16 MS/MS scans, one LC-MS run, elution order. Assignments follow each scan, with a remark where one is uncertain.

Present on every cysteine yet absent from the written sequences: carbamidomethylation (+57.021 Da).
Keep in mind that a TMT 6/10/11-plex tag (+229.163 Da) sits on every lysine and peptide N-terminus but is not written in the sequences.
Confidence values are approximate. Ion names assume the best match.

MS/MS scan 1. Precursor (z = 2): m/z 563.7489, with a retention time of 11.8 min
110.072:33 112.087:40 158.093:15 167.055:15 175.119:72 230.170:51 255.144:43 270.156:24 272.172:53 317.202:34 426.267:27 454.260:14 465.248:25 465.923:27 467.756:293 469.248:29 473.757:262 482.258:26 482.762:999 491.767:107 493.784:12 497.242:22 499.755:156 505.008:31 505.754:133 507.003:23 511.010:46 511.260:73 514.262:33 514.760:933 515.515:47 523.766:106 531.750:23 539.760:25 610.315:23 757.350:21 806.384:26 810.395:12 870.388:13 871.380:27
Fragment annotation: [(175.119, "y1"), (272.172, "y2"), (317.202, "b1"), (454.260, "b2"), (158.093, "y1-17"), (255.144, "y2-17"), (610.315, "b4-98"), (757.350, "b5-98"), (426.267, "a2"), (514.760, "p-98(2+)"), (531.750, "p-64(2+)"), (110.072, "immonium H"), (112.087, "immonium R-17"), (230.170, "tag ion")]
Candidates, best first:
1. SHS(ph)SM(ox)PR [55%]
2. SHSS(ph)M(ox)PR [40%]
Positional isomers that this scan does not fully resolve.
Measured neutral mass: 1125.483 Da

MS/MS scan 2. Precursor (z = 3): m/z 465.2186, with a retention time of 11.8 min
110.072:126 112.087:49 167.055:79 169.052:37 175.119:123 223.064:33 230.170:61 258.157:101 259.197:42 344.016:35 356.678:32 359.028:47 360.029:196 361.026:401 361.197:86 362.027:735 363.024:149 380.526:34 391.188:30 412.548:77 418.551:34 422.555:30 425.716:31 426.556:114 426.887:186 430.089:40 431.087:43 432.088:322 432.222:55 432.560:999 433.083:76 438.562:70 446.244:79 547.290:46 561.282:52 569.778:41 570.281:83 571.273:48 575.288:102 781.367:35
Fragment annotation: [(175.119, "y1"), (258.157, "y4(2+)"), (446.244, "b2"), (575.288, "b3"), (356.678, "b4(2+)"), (361.197, "y6-98(2+)"), (425.716, "y7-98(2+)"), (781.367, "b5-98"), (391.188, "b5-98(2+)"), (561.282, "b8-98(2+)"), (547.290, "a3"), (432.560, "p-98(3+)"), (110.072, "immonium H"), (112.087, "immonium R-17"), (230.170, "tag ion")]
Candidates, best first:
1. SEEHS(ph)PSRR [98%]
Formula: C50[13C]4H90N18[15N]O22P | Cleavages seen: 5 of 8 | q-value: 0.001 | Measured neutral mass: 1392.634 Da

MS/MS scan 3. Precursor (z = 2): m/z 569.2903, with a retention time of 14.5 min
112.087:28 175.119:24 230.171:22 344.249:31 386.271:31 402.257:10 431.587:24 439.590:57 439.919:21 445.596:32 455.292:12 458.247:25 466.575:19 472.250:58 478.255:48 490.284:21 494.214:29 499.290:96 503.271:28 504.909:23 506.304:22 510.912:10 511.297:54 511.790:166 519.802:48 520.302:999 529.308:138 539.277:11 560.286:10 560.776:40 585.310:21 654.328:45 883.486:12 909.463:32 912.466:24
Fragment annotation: [(175.119, "y1"), (585.310, "y5"), (386.271, "b1"), (654.328, "y6-98"), (455.292, "b2-98"), (520.302, "p-98(2+)"), (560.286, "p-18(2+)"), (560.776, "p-17(2+)"), (112.087, "immonium R-17"), (230.171, "tag ion")]
Candidates, best first:
1. RS(ph)QQGPR [90%]
Formula: C40[13C]4H78N16[15N]O16P | Cleavages seen: 3 of 6 | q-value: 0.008 | Measured neutral mass: 1136.566 Da

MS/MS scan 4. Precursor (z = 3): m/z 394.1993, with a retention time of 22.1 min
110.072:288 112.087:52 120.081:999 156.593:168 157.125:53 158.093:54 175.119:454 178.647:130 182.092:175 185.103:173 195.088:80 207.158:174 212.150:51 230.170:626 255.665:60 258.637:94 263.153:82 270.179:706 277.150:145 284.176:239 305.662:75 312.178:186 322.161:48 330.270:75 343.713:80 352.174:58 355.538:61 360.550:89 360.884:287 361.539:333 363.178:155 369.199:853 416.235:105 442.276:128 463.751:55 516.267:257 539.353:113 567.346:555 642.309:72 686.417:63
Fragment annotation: [(175.119, "y1"), (312.178, "y2"), (156.593, "y2(2+)"), (369.199, "y3"), (185.103, "y3(2+)"), (363.178, "b4(2+)"), (158.093, "y1-17"), (352.174, "y3-17"), (361.539, "p-98(3+)"), (110.072, "immonium H"), (112.087, "immonium R-17"), (230.170, "tag ion")]
Candidates, best first:
1. T(ph)TRGSGHR [40%]
2. TTRGS(ph)GHR [30%]
3. TT(ph)RGSGHR [15%]
Positional isomers that this scan does not fully resolve.
Measured neutral mass: 1179.576 Da

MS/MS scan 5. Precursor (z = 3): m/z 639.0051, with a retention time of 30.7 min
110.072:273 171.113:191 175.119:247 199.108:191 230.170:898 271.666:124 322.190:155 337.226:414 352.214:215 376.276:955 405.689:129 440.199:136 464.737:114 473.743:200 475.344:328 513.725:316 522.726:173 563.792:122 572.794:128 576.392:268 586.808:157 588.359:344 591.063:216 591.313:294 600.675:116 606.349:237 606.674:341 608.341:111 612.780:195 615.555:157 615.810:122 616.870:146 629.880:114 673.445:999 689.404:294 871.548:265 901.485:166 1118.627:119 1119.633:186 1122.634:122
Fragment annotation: [(376.276, "y1"), (475.344, "y2"), (576.392, "y3"), (673.445, "y4"), (337.226, "y4(2+)"), (871.548, "y6"), (271.666, "b3-98(2+)"), (322.190, "b4-98(2+)"), (405.689, "b5-18(2+)"), (473.743, "b7-98(2+)"), (513.725, "b7-18(2+)"), (572.794, "b9-98(2+)"), (612.780, "b9-18(2+)"), (606.349, "p-98(3+)"), (171.113, "internal-PT-28"), (199.108, "internal-PT"), (230.170, "tag ion")]
Candidates, best first:
1. RSS(ph)TSSEPTPTVK [65%]
2. RS(ph)STSSEPTPTVK [25%]
3. RSST(ph)SSEPTPTVK [5%]
Positional isomers that this scan does not fully resolve.
Measured neutral mass: 1913.993 Da

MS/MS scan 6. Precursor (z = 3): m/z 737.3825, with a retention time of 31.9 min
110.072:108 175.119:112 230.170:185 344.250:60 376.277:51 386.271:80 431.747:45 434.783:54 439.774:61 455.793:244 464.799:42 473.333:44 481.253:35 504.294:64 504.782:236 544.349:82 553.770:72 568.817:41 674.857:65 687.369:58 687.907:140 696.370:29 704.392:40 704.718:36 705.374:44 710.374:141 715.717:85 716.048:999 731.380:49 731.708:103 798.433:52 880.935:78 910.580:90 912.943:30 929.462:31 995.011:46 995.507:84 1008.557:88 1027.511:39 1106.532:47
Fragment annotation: [(175.119, "y1"), (439.774, "y5(2+)"), (504.294, "y6(2+)"), (568.817, "y7(2+)"), (912.943, "y13(2+)"), (386.271, "b1"), (798.433, "b5"), (880.935, "y13-64(2+)"), (716.048, "p-64(3+)"), (731.380, "p-18(3+)"), (731.708, "p-17(3+)"), (230.170, "tag ion")]
Candidates, best first:
1. RPAEDM(ox)EEEQAFKR [90%]
Formula: C88[13C]8H154N24[15N]2O31S | Cleavages seen: 6 of 13 | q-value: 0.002 | Measured neutral mass: 2209.126 Da

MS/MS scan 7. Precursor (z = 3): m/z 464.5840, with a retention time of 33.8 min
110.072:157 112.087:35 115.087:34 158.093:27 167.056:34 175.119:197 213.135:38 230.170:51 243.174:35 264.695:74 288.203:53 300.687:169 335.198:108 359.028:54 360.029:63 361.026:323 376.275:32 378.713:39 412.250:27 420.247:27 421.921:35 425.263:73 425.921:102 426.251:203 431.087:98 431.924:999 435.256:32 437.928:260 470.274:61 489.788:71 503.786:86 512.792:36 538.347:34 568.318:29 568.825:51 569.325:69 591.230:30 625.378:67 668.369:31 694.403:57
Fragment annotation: [(175.119, "y1"), (288.203, "y2"), (425.263, "y3"), (213.135, "y3(2+)"), (538.347, "y4"), (625.378, "y5"), (243.174, "b2(2+)"), (300.687, "b3(2+)"), (158.093, "y1-17"), (694.403, "y6-98"), (335.198, "b4-98(2+)"), (378.713, "b5-98(2+)"), (435.256, "b6-98(2+)"), (503.786, "b7-98(2+)"), (431.924, "p-98(3+)"), (110.072, "immonium H"), (112.087, "immonium R-17"), (230.170, "tag ion")]
Candidates, best first:
1. VRDS(ph)SLHLR [98%]
Formula: C53[13C]4H100N18[15N]O19P | Cleavages seen: 7 of 8 | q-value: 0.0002 | Measured neutral mass: 1390.730 Da

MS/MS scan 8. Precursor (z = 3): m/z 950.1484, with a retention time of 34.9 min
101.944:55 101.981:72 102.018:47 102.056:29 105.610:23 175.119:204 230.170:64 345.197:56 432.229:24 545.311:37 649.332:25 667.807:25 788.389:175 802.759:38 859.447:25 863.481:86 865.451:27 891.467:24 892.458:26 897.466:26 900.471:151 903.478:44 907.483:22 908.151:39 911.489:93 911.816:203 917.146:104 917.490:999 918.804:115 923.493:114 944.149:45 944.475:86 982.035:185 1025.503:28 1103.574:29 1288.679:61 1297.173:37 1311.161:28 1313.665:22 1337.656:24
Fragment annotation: [(175.119, "y1"), (788.389, "y7"), (345.197, "b1"), (432.229, "b2"), (545.311, "b3"), (649.332, "b10(2+)"), (863.481, "b12(2+)"), (1337.656, "b21(2+)"), (1025.503, "y10-98"), (1103.574, "y19-98(2+)"), (982.035, "b15-98(2+)"), (1288.679, "b21-98(2+)"), (917.490, "p-98(3+)"), (944.149, "p-18(3+)"), (944.475, "p-17(3+)"), (102.056, "immonium E"), (230.170, "tag ion")]
Candidates, best first:
1. DSLPSGPREEAKPAS(ph)PSSVQDR [90%]
Formula: C111[13C]8H197N32[15N]2O44P | Cleavages seen: 7 of 21 | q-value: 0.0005 | Measured neutral mass: 2847.423 Da

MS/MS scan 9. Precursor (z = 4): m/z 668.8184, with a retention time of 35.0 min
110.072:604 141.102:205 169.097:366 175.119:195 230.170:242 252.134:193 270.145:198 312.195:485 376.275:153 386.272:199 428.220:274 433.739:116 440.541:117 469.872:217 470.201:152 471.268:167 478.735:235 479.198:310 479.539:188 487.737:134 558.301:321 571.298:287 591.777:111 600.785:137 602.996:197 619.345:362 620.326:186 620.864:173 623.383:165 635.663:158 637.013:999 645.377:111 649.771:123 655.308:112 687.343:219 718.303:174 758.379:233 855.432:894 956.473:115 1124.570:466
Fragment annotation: [(175.119, "y1"), (471.268, "y4"), (558.301, "y5"), (687.343, "y6"), (758.379, "y7"), (855.432, "y8"), (428.220, "y8(2+)"), (956.473, "y9"), (1124.570, "y11"), (386.272, "b1"), (649.771, "b9(2+)"), (718.303, "b10(2+)"), (623.383, "b4-98"), (312.195, "b4-98(2+)"), (487.737, "b7-98(2+)"), (600.785, "b9-98(2+)"), (141.102, "internal-PA-28"), (169.097, "internal-PA"), (252.134, "internal-PAT-18"), (270.145, "internal-PAT"), (110.072, "immonium H"), (230.170, "tag ion")]
Candidates, best first:
1. RPAS(ph)PSS(ph)PEHLPATPAESPAQR [85%]
2. RPAS(ph)PS(ph)SPEHLPATPAESPAQR [15%]
Positional isomers that this scan does not fully resolve.
Formula: C105[13C]4H177N32[15N]O41P2 | Cleavages seen: 11 of 21 | Measured neutral mass: 2671.244 Da

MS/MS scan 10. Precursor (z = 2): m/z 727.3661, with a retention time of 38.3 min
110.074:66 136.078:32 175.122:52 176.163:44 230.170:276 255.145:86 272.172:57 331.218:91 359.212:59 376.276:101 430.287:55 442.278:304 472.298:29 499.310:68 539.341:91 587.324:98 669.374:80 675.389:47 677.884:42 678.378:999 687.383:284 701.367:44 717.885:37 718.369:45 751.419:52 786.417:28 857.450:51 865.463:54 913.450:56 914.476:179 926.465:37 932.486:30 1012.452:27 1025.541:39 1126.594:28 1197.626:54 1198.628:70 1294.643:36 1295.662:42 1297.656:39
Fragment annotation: [(175.122, "y1"), (272.172, "y2"), (442.278, "y4"), (786.417, "y8"), (857.450, "y9"), (331.218, "b1"), (430.287, "b2"), (1012.452, "b8"), (255.145, "y2-17"), (926.465, "y10-98"), (1025.541, "y11-98"), (499.310, "b3-98"), (914.476, "b8-98"), (678.378, "p-98(2+)"), (718.369, "p-18(2+)"), (230.170, "tag ion")]
Candidates, best first:
1. TVS(ph)ASAADVAPR [99%]
Formula: C55[13C]4H102N16[15N]O23P | Cleavages seen: 7 of 11 | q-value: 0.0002 | Measured neutral mass: 1452.718 Da

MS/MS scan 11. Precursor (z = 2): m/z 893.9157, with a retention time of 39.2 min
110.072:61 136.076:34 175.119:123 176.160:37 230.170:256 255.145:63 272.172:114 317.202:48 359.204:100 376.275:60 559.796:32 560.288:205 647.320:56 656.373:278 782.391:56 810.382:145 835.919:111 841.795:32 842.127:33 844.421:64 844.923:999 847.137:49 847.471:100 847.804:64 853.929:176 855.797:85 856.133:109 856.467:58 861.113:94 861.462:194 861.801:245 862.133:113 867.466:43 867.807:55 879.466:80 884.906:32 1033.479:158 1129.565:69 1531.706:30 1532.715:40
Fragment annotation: [(175.119, "y1"), (272.172, "y2"), (359.204, "y3"), (656.373, "y6"), (317.202, "b1"), (560.288, "b3"), (647.320, "b4"), (810.382, "b5"), (255.145, "y2-17"), (879.466, "y9-98"), (1129.565, "y11-98"), (1033.479, "b8-98"), (782.391, "a5"), (844.923, "p-98(2+)"), (884.906, "p-18(2+)"), (136.076, "immonium Y"), (230.170, "tag ion")]
Candidates, best first:
1. SQDSYPGS(ph)PSLSPR [99%]
Formula: C70[13C]4H117N19[15N]O29P | Cleavages seen: 8 of 13 | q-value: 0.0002 | Measured neutral mass: 1785.817 Da

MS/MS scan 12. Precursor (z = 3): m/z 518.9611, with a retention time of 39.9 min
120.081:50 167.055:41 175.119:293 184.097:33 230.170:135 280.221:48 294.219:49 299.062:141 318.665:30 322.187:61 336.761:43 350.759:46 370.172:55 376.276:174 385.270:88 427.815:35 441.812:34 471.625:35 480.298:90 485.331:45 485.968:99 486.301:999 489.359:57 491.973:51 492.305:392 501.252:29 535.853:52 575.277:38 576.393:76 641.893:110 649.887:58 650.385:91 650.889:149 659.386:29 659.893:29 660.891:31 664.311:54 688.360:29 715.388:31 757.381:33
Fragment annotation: [(175.119, "y1"), (575.277, "y5"), (688.360, "y6"), (294.219, "b1(2+)"), (350.759, "b2(2+)"), (370.172, "y3-17"), (757.381, "y7-98"), (385.270, "b3-98(2+)"), (441.812, "b4-98(2+)"), (485.331, "b5-98(2+)"), (535.853, "b6-98(2+)"), (641.893, "b8-98(2+)"), (486.301, "p-98(3+)"), (230.170, "tag ion")]
Candidates, best first:
1. KLS(ph)ISTPDR [99%]
Formula: C59[13C]8H118N15[15N]2O22P | Cleavages seen: 5 of 8 | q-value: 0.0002 | Measured neutral mass: 1553.861 Da

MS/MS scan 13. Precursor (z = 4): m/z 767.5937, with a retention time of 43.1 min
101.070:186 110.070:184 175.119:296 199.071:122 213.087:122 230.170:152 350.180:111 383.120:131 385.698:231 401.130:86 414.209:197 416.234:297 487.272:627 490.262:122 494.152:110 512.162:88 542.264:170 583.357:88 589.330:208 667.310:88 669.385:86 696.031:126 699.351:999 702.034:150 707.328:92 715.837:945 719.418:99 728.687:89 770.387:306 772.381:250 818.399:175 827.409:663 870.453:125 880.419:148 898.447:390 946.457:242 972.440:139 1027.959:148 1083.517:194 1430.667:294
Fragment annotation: [(175.119, "y1"), (490.262, "y4"), (589.330, "y5"), (818.399, "y7"), (946.457, "y8"), (1083.517, "y9"), (542.264, "y9(2+)"), (667.310, "y11(2+)"), (1430.667, "y12"), (715.837, "y12(2+)"), (772.381, "y13(2+)"), (880.419, "y15(2+)"), (416.234, "b2"), (487.272, "b3"), (699.351, "b5"), (770.387, "b6"), (827.409, "b7"), (898.447, "b8"), (707.328, "y12-17(2+)"), (972.440, "y17-98(2+)"), (870.453, "a8"), (213.087, "internal-PD"), (101.070, "immonium Q"), (110.070, "immonium H"), (230.170, "tag ion")]
Candidates, best first:
1. ADAPDAGAQS(ph)DSELPSYHQNDVSLDR [85%]
2. ADAPDAGAQSDS(ph)ELPSYHQNDVSLDR [15%]
Positional isomers that this scan does not fully resolve.
Formula: C121[13C]4H193N35[15N]O52P | Cleavages seen: 16 of 25 | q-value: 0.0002 | Measured neutral mass: 3066.346 Da

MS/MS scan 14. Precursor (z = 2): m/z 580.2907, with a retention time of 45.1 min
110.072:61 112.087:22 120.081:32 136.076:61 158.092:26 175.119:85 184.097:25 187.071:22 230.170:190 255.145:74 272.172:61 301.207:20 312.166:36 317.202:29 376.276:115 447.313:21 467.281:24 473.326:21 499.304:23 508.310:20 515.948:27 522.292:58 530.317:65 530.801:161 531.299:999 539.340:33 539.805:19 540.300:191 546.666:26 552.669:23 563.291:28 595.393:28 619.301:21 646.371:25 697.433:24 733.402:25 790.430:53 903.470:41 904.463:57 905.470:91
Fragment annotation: [(175.119, "y1"), (272.172, "y2"), (563.291, "y5"), (317.202, "b1"), (158.092, "y1-17"), (255.145, "y2-17"), (312.166, "y3-17"), (499.304, "b3-98"), (646.371, "b4-98"), (733.402, "b5-98"), (790.430, "b6-98"), (531.299, "p-98(2+)"), (112.087, "immonium R-17"), (120.081, "immonium F"), (230.170, "tag ion")]
Candidates, best first:
1. SLS(ph)FSGPR [90%]
2. S(ph)LSFSGPR [5%]
Positional isomers that this scan does not fully resolve.
Formula: C45[13C]4H80N12[15N]O17P | Cleavages seen: 4 of 7 | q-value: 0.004 | Measured neutral mass: 1158.567 Da

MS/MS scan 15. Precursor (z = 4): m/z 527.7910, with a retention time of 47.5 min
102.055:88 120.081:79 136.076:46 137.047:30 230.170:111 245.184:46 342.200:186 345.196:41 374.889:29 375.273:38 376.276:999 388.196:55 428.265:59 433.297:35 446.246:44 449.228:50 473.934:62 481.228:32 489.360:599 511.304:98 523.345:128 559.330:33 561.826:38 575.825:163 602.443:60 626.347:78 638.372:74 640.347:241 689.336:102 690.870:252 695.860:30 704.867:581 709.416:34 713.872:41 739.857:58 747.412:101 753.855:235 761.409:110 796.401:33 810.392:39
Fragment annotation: [(376.276, "y1"), (489.360, "y2"), (245.184, "y2(2+)"), (602.443, "y3"), (345.196, "b1"), (428.265, "b5(2+)"), (689.336, "b9(2+)"), (753.855, "b10(2+)"), (810.392, "b11(2+)"), (511.304, "b7-98(2+)"), (575.825, "b8-98(2+)"), (640.347, "b9-98(2+)"), (704.867, "b10-98(2+)"), (761.409, "b11-98(2+)"), (102.055, "immonium E"), (230.170, "tag ion")]
Candidates, best first:
1. DIIRQPS(ph)EEEIIK [99%]
Formula: C84[13C]8H157N20[15N]2O31P | Cleavages seen: 6 of 12 | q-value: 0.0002 | Measured neutral mass: 2107.135 Da

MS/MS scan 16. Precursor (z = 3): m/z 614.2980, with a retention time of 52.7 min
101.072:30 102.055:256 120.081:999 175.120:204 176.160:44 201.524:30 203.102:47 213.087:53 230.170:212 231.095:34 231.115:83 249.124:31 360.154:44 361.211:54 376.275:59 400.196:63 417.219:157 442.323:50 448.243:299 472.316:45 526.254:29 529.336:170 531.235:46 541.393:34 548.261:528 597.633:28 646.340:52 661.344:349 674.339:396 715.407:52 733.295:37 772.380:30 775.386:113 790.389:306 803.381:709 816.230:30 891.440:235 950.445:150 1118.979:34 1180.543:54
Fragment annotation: [(175.120, "y1"), (417.219, "y3"), (548.261, "y4"), (661.344, "y5"), (790.389, "y6"), (891.440, "y7"), (361.211, "b1"), (448.243, "b2"), (674.339, "b4"), (803.381, "b5"), (950.445, "b6"), (1180.543, "b8"), (400.196, "y3-17"), (531.235, "y4-17"), (772.380, "y6-18"), (646.340, "a4"), (775.386, "a5"), (231.115, "internal-FT-18"), (249.124, "internal-FT"), (101.072, "immonium Q"), (102.055, "immonium E"), (120.081, "immonium F"), (230.170, "tag ion")]
Candidates, best first:
1. MSPEEFTEIMNQR [99%]
Formula: C75[13C]4H126N19[15N]O26S2 | Cleavages seen: 10 of 12 | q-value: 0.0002 | Measured neutral mass: 1839.872 Da

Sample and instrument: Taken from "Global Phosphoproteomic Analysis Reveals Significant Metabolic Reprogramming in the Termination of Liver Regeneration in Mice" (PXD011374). Organism: Mus musculus. Sample details: material: liver; extract: phosphopeptides (IMAC enrichment). For digestion, trypsin was used. Setup: Q Exactive Plus, HCD.